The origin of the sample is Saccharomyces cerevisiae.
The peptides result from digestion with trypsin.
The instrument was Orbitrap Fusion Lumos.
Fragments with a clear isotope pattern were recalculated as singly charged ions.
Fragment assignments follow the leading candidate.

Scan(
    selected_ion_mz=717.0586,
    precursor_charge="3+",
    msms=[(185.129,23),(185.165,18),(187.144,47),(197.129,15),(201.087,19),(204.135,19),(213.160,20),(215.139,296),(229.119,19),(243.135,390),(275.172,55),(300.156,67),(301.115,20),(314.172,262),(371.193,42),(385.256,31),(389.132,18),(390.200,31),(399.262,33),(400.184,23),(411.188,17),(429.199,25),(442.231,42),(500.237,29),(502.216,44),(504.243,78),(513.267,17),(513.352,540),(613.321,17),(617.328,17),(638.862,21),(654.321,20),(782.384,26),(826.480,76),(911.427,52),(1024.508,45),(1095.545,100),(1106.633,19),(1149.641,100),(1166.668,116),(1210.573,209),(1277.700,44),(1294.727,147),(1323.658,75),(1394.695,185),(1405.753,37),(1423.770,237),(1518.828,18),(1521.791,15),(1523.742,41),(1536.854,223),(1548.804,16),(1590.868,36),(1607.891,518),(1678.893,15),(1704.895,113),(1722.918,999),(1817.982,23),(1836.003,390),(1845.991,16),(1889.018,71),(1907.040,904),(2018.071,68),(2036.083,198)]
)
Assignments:
385.256,y3 +PLR
513.352,y4 +K
826.480,y7 +PTD
1166.668,y10 +PSR
1294.727,y11 +Q
1423.770,y12 +E
1536.854,y13 +I
1607.891,y14 +A
1722.918,y15 +D
1836.003,y16 +I
1907.040,y17 +A
2036.083,y18 +E
243.135,b2 +LE
314.172,b3 +A
613.321,b6 +IDA
1521.791,b14
1149.641,y10-NH3
1277.700,y11-NH3
638.862,y11-H2O++
1405.753,y12-H2O
1590.868,y14-NH3
1704.895,y15-H2O
1817.982,y16-H2O
1889.018,y17-H2O
2018.071,y18-H2O
215.139,a2
185.129,int. AI
201.087,int. EA
229.119,int. ID
300.156,int. AID
371.193,int. IEQ
429.199,int. EAID
442.231,int. AIEQ
654.321,int. PSRPTD
Shortlist:
- LEAIDAIEQPSRPTDKPLR 0.99
Mods: none; Formula: C93H157N27O31; Calculated mass: 2148.1539 Da; Precursor mass error: +0.0 ppm; Matched intensity: 82%; Cleavages seen: 13 of 18; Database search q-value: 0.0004; From protein: Elongation factor 1-alpha (TEF1, P02994); Protein positions: 227-245; Observed mass: 2148.154 Da; Termini: one end was not made by the enzyme; Order not shown by the fragments: P10-R12, P13-T14, P17-R19